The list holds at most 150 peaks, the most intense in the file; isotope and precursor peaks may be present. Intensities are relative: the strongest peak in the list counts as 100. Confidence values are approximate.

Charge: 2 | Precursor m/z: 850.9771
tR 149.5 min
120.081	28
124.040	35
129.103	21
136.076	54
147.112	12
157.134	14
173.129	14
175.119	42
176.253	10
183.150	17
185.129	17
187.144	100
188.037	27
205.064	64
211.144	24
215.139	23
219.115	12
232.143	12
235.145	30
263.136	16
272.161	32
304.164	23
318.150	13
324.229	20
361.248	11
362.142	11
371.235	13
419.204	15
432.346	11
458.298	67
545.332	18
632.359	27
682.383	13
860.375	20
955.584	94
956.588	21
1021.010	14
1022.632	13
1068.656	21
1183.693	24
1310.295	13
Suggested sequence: TIGM(+15.99)VDLPLLSSPTLK, confident
PTMs: oxidation on M4; Chemical formula: C76H133N17O24S; Theoretical neutral mass: 1699.9430 Da; Intensity explained: 60%; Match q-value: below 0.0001; Measured neutral mass: 1699.940 Da
Ions assigned: {"129.103": "y_1-H2O+", "147.112": "y_1+", "183.150": "int LP-CO", "187.144": "a_2+", "205.064": "int GM(+15.99)", "211.144": "int LP", "215.139": "b_2+", "272.161": "b_3+", "318.150": "int IGM(+15.99)", "324.229": "int LPL", "361.248": "y_3+", "419.204": "b_4+", "458.298": "y_4+", "545.332": "y_5+", "632.359": "y_6+", "682.383": "b_7-CH4SO+", "955.584": "y_9+", "956.588": "y_9+ isotope", "1068.656": "y_10+", "1183.693": "y_11+"}

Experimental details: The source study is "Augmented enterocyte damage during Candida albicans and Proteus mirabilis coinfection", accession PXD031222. Species listed for the study: Candida albicans and Proteus mirabilis HI4320. The sample: strain: HI4320; medium: KBM cell culture medium; treatment: none (unconditioned medium); time: 5 h. Proteolysis: trypsin. The peptides were measured on Q Exactive HF.